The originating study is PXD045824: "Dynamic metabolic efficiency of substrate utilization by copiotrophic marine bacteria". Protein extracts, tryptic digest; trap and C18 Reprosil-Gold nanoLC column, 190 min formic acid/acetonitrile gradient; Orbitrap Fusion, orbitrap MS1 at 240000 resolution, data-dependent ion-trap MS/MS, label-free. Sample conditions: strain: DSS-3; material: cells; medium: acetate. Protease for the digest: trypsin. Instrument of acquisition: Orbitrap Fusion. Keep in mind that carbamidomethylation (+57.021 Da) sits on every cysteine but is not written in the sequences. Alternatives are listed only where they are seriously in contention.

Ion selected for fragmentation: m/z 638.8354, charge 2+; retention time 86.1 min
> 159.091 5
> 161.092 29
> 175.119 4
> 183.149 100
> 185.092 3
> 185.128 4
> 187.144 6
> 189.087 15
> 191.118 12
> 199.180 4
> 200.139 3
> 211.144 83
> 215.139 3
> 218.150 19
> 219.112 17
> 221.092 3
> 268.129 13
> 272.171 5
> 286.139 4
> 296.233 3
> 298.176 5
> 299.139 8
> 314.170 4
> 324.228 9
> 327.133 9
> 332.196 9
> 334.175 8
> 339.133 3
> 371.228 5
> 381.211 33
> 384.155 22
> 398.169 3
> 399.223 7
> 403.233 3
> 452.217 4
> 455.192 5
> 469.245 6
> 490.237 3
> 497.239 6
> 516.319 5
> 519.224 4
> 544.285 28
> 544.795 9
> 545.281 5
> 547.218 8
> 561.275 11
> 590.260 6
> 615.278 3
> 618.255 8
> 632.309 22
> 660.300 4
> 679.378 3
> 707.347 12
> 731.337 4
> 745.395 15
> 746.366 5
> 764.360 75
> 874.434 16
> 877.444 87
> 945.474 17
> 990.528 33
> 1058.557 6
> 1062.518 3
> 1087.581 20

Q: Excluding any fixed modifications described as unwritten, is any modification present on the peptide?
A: No.

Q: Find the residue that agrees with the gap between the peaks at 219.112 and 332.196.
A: The match is leucine or isoleucine (L/I): gap 113.084, residue mass 113.084.

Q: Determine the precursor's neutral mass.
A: Applying (m/z − 1.00728) × 2 yields 1275.656 Da.

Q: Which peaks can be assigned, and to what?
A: 175.119 [y1]; 191.118 [a2]; 219.112 [b2]; 332.196 [b3]; 403.233 [b4]; 490.237 [y4]; 561.275 [y5]; 615.278 [y6-NH3]; 632.309 [y6]; 745.395 [y7]; 874.434 [y8]; 945.474 [y9]; 1058.557 [y10]

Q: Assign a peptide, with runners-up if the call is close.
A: AFLAELAANNSR (prob. 0.99)
Probable second peptide in the scan: TSPLIGYYYAK, charge 2, m/z 638.33; its peaks: 189.087 [b2]; 218.150 [y2]; 286.139 [b3]; 381.211 [y3]; 399.223 [b4]; 764.360 [y6]; 877.444 [y7]; 990.528 [y8]; 1087.581 [y9]